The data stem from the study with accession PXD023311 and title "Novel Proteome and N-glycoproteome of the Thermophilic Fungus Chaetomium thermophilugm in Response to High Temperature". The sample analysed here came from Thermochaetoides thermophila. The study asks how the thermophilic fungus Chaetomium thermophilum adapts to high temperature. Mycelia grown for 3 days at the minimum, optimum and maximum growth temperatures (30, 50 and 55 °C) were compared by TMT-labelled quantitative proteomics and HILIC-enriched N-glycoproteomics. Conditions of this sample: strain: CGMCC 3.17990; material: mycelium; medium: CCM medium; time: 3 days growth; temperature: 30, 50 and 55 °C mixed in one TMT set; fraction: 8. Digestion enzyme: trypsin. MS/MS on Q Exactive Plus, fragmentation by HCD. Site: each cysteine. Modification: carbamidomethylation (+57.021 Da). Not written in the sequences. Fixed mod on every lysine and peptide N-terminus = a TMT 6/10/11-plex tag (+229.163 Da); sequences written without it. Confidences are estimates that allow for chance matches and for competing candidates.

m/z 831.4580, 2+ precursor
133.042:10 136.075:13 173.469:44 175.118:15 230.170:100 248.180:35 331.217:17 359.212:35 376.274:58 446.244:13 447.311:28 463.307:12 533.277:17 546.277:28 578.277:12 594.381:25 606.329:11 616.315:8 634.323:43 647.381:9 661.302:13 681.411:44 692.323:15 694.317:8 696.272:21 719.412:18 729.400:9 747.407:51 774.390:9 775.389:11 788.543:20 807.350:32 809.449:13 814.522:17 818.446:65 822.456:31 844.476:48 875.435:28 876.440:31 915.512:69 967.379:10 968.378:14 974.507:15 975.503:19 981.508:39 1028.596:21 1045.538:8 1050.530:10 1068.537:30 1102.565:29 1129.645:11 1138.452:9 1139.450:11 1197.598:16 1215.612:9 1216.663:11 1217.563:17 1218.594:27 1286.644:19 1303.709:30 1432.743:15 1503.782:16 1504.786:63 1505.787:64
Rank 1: ESSTIAYSFAK
How sure: confident, 99%
Lower-ranked matches: n/a
Modifications: only the fixed ones
Chemical formula: C70[13C]8H122N14[15N]2O23
Bond coverage: 10 of 10
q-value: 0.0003
Source protein: Lon protease homolog, mitochondrial (PIM1, G0S8D7)
Taxon: Chaetomium thermophilum
Order taken from the database: none
Matched peaks: tag ion at 230.170; y6 at 915.512; b6 at 818.446; y1 at 376.274; b5 at 747.407; y5 at 844.476; y4 at 681.411; b4 at 634.323; b7 at 981.508; b1 at 359.212; parent-H2O++ at 822.456; y10 at 1303.709; b8 at 1068.537; y2 at 447.311; y3 at 594.381; y7 at 1028.596; b10 at 1286.644; a5 at 719.412; a1 at 331.217; b3 at 533.277; b9-H2O at 1197.598; b2 at 446.244; immonium Y at 136.075; a4 at 606.329; y8 at 1129.645; b8-H2O at 1050.530; b9 at 1215.612; b5-H2O at 729.400; b4-H2O at 616.315